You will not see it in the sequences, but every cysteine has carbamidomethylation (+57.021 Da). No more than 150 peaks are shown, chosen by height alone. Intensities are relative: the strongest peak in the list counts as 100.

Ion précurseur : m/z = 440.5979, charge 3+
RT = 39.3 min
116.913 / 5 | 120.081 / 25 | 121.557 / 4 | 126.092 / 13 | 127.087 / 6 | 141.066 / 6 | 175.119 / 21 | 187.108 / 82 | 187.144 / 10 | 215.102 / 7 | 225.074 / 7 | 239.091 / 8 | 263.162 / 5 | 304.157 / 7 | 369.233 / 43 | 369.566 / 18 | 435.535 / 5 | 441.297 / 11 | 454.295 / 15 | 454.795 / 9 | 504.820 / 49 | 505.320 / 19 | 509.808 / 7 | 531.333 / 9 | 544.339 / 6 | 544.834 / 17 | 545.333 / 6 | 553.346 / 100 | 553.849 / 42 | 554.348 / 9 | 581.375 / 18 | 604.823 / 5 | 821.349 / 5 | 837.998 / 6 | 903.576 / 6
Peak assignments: 175.119 = y1+ +R | 581.375 = y5+ | 454.295 = y7++ +K(ac)R | 504.820 = y8++ +T | 553.346 = y9++ +P | 369.233 = y9+++ | 215.102 = b2+ +DV | 544.339 = y9-H2O++ | 544.834 = y9-NH3++ | 187.108 = a2+ | 126.092 = imm K(ac)-NH3 | 369.566 = y9+++ M+1 | 454.795 = y7++ M+1 | 505.320 = y8++ M+1 | 545.333 = y9-NH3++ M+1 | 553.849 = y9++ M+1 | 554.348 = y9++ M+2
Match: DVPTK(ac)RPPVLR (prob. 99%)
Calculated mass: 1318.7721 Da | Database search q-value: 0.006 | Protein match: Large ribosomal subunit protein eL8 (RPL7A, P62424) | Measured neutral mass: 1318.772 Da | Peptide ends: one end was not made by the enzyme | Order not fixed by the main ion series: D1-V2, K5-R6, P7-L10

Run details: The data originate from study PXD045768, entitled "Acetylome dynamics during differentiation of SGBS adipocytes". Sample source (organism): Homo sapiens. The sample: strain: SGBS; material: differentiating adipocytes (cells); treatment: adipogenic differentiation; extract: acetyl-lysine immunoaffinity enriched peptides. The digesting enzyme was trypsin. The data come from Q Exactive HF.